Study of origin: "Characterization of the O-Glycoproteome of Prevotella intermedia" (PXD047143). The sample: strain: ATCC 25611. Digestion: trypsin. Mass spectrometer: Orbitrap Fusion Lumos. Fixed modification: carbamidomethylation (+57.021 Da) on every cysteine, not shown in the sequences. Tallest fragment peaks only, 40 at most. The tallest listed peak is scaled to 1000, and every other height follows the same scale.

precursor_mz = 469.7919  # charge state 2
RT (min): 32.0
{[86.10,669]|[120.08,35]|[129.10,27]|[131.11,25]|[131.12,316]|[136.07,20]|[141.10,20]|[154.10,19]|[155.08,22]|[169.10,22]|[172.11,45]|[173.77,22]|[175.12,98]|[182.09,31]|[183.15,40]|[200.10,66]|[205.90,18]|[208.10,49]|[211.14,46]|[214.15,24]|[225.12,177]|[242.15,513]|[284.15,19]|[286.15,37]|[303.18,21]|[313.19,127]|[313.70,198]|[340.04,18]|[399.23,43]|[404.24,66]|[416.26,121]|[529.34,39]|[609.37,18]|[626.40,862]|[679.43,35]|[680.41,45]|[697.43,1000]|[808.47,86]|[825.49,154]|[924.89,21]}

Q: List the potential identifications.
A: IQAPILQR
How sure: high
Next best: none found

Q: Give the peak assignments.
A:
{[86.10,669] imm. L/I|[120.08,35] ?|[129.10,27] ?|[131.11,25] ?|[131.12,316] ?|[136.07,20] ?|[141.10,20] int(AP-28)|[154.10,19] ?|[155.08,22] ?|[169.10,22] int(AP)|[172.11,45] int(QA-28)|[173.77,22] ?|[175.12,98] y1|[182.09,31] ?|[183.15,40] int(PI-28)|[200.10,66] int(QA)|[205.90,18] ?|[208.10,49] ?|[211.14,46] int(PI)|[214.15,24] a2|[225.12,177] b2-17|[242.15,513] b2|[284.15,19] ?|[286.15,37] y2-17|[303.18,21] y2|[313.19,127] b3|[313.70,198] y5^2|[340.04,18] ?|[399.23,43] y3-17|[404.24,66] ?|[416.26,121] y3|[529.34,39] y4|[609.37,18] y5-17|[626.40,862] y5|[679.43,35] ?|[680.41,45] y6-17|[697.43,1000] y6|[808.47,86] y7-17|[825.49,154] y7|[924.89,21] ?}

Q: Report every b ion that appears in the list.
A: b2 and b3.

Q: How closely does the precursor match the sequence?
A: Compared with the calculated m/z (469.7927), the error amounts to -1.8 ppm.

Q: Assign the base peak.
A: Ion: y6. m/z: 697.43. Corresponds to the last 6 residues (APILQR), charge 1+.